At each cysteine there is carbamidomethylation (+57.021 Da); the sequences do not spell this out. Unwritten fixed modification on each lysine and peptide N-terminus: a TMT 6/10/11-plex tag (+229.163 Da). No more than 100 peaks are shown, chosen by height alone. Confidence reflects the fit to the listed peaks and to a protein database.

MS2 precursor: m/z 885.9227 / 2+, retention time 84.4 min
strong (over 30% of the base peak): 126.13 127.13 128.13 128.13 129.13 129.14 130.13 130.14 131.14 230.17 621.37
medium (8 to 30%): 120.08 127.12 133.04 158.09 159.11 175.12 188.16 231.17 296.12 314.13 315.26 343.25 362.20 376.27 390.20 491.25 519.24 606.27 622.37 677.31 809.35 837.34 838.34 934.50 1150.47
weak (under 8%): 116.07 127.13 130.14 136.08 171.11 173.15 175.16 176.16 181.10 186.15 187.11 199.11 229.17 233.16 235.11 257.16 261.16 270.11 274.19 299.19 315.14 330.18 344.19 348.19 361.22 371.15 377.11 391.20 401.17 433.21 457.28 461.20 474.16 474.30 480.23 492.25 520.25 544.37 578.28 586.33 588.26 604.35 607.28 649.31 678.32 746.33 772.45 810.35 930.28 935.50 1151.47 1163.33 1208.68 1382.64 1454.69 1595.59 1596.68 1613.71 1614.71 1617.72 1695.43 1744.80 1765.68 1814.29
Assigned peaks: 175.12 [y1 +R], 274.19 [y2 +V], 361.22 [y3 +S], 474.30 [y4 +L], 621.37 [y5 +F], 934.50 [y8 +PTD], 390.20 [b1 +C], 519.24 [b2 +E], 606.27 [b3 +S], 677.31 [b4 +A], 837.34 [b5 +C], 1150.47 [b8 +PTD], 158.09 [y1-NH3], 257.16 [y2-NH3], 344.19 [y3-NH3], 457.28 [y4-NH3], 604.35 [y5-NH3], 588.26 [b3-H2O], 362.20 [a1], 491.25 [a2], 578.28 [a3], 649.31 [a4], 809.35 [a5], 159.11 [SV-CO internal], 171.11 [PT-CO internal], 181.10 [PT-H2O internal], 187.11 [SV internal], 199.11 [PT internal], 233.16 [FL-CO internal], 261.16 [FL internal], 296.12 [PTD-H2O internal], 314.13 [PTD internal], 330.18 [FLS-H2O internal], 348.19 [FLS internal], 461.20 [PTDF internal], 474.16 [CPTD internal], 120.08 [immonium F], 133.04 [immonium C(cam)], 230.17 [whole tag], 126.13 [reporter], 127.12 [reporter], 127.13 [reporter], 127.13 [reporter], 128.13 [reporter], 128.13 [reporter], 129.13 [reporter], 129.14 [reporter], 130.13 [reporter], 130.14 [reporter], 130.14 [reporter], 131.14 [reporter], 231.17 [whole tag iso1], 315.14 [PTD internal iso1], 391.20 [b1 iso1], 492.25 [a2 iso1], 520.25 [b2 iso1], 607.28 [b3 iso1], 622.37 [y5 iso1], 678.32 [b4 iso1], 810.35 [a5 iso1], 838.34 [b5 iso1], 935.50 [y8 iso1], 1151.47 [b8 iso1]
Peptide call: CESACPTDFLSVR
P(correct): 99%
Chemical formula: C71[13C]4H120N19[15N]O25S2; Calculated mass: 1769.8279 Da; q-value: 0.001; Observed mass: 1769.831 Da; Order not fixed by the main ion series: P6-D8

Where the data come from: The digestion used trypsin. Instrument = Q Exactive; fragmentation = HCD.